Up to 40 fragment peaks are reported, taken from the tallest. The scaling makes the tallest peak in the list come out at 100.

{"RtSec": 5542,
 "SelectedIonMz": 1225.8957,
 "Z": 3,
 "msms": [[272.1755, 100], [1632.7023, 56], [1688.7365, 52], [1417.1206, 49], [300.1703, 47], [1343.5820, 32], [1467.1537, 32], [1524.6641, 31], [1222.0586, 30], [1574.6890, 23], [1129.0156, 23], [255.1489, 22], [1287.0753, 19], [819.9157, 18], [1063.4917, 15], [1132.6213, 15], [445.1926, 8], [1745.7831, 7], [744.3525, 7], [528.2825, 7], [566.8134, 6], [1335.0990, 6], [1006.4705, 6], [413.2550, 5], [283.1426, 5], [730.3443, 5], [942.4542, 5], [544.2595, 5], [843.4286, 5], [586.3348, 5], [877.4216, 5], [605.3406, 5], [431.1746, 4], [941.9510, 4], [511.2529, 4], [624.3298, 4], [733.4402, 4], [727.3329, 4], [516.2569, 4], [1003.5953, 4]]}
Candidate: WILDTDVFNEWMNEEDYEVDENRKPVSFR
Reliability: very strong
Next best: nothing close
PTMs: none; Elemental formula: C164H235N41O54S; Backbone bonds with an ion: 18 of 28; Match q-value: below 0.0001; Protein: SWI/SNF complex subunit SMARCC1 (Smarcc1, P97496); Measured neutral mass: 3674.665 Da
Fragment assignments:
605.34 → y5
733.44 → y6
1003.60 → y8
1132.62 → y9
566.81 → y9^2+
624.33 → y10^2+
819.92 → y13^2+
877.42 → y14^2+
941.95 → y15^2+
1006.47 → y16^2+
1063.49 → y17^2+
1129.02 → y18^2+
1222.06 → y19^2+
1343.58 → y21^2+
1417.12 → y22^2+
1574.69 → y25^2+
1688.74 → y27^2+
300.17 → b2
413.26 → b3
528.28 → b4
744.35 → b6
843.43 → b7
1335.10 → y21-NH3^2+
272.18 → a2
431.17 → internal DTDV
445.19 → internal LDTD
942.45 → y15^2+ iso1

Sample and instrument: Origin (species): Mus musculus. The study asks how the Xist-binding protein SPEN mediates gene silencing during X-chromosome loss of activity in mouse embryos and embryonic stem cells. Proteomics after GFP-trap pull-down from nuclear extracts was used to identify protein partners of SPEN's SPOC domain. The sample: material: nuclear extract; extract: GFP-trap immunoprecipitate. Cleavage enzyme: trypsin. Acquired on Q Exactive HF-X with HCD.